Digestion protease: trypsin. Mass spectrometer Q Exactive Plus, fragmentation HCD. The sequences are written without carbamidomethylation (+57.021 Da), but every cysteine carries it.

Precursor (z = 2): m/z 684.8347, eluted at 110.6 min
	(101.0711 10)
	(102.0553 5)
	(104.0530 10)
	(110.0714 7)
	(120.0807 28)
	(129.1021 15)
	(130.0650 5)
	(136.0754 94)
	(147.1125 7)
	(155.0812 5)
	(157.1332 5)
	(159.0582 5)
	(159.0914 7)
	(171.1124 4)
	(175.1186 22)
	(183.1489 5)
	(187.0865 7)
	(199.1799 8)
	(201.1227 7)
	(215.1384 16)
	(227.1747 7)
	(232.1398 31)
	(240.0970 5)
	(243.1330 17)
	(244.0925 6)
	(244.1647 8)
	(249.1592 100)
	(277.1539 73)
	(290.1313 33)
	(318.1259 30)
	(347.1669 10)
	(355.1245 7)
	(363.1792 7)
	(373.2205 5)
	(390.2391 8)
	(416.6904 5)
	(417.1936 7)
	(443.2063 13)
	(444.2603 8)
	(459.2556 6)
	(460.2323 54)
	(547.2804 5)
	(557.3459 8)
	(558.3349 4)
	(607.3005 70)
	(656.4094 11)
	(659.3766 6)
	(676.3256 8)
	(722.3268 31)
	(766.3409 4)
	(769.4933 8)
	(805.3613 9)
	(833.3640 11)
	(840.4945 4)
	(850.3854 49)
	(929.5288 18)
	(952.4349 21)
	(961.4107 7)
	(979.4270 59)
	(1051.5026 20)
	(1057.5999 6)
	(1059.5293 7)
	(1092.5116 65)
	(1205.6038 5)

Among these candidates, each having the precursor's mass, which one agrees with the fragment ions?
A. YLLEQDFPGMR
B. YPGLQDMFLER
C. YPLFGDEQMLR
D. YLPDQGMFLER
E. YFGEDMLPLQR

A, YLLEQDFPGMR.

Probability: 99%
Fragment ions: 101.07 (Q immonium) | 102.06 (E immonium) | 104.05 (M immonium) | 120.08 (F immonium) | 136.08 (Y immonium) | 155.08 (internal PG) | 175.12 (y1) | 199.18 (internal LL-28) | 215.14 (internal LE-28) | 227.17 (internal LL) | 243.13 (internal LE) | 244.09 (internal QD) | 249.16 (a2) | 277.15 (b2) | 363.18 (y3) | 390.24 (b3) | 416.69 (y7-18(2+)) | 443.21 (y4-17) | 460.23 (y4) | 607.30 (y5) | 676.33 (parent-17(2+)) | 722.33 (y6) | 833.36 (y7-17) | 850.39 (y7) | 961.41 (y8-18) | 979.43 (y8) | 1092.51 (y9) | 1205.60 (y10)